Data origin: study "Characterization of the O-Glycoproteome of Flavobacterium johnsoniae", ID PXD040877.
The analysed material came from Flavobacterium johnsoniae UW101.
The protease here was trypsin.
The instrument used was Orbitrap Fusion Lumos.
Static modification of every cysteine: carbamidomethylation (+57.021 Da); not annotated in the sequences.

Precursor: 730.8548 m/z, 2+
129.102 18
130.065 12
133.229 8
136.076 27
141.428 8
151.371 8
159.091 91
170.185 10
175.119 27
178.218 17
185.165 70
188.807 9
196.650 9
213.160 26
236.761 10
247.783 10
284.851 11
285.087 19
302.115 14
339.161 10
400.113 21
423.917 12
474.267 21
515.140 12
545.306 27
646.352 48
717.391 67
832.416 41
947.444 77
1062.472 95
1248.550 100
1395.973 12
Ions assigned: y1 at 175.119 | y4 at 474.267 | y5 at 545.306 | y6 at 646.352 | y7 at 717.391 | y8 at 832.416 | y9 at 947.444 | y10 at 1062.472 | y11 at 1248.550 | b2 at 213.160 | a2 at 185.165 | internal WD at 302.115 | imm W at 159.091
Peptide call: LVWDDDATAGIER (99%)
Elemental formula: C63H97N17O23 | Calculated mass: 1459.6943 Da | Intensity explained: 75% | Source protein: PKD domain containing protein (Fjoh_4750, A5FAL4) | Order not shown by the fragments: L1-V2, G10-E12